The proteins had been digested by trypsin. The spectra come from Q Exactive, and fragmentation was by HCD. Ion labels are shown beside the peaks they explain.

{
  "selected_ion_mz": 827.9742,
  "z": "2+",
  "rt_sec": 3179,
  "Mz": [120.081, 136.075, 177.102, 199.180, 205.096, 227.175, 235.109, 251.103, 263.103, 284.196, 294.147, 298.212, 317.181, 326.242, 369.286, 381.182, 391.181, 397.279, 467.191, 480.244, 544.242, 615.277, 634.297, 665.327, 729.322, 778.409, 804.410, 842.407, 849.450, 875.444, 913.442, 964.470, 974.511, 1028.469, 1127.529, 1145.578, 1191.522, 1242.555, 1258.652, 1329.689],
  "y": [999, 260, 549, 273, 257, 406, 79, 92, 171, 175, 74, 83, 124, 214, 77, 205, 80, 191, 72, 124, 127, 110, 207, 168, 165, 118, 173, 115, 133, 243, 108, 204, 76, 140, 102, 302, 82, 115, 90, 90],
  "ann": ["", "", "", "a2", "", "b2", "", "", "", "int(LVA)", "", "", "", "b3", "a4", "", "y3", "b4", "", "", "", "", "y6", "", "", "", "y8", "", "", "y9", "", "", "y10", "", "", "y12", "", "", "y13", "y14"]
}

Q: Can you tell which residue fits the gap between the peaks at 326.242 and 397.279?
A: The gap comes to 71.037. The residue that fits is alanine (A), residue mass 71.037.

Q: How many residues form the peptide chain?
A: The peptide has 17 residues.

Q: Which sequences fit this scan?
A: ILVAIGNVAGISGVEDK
Certainty: confident, 99%
Other contenders: none

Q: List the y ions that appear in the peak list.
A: y3, y6, y8, y9, y10, y12, y13 and y14.

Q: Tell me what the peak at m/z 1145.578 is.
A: Peak m/z 1145.578 -> y12: the last 12 residues (GNVAGISGVEDK), charge 1+.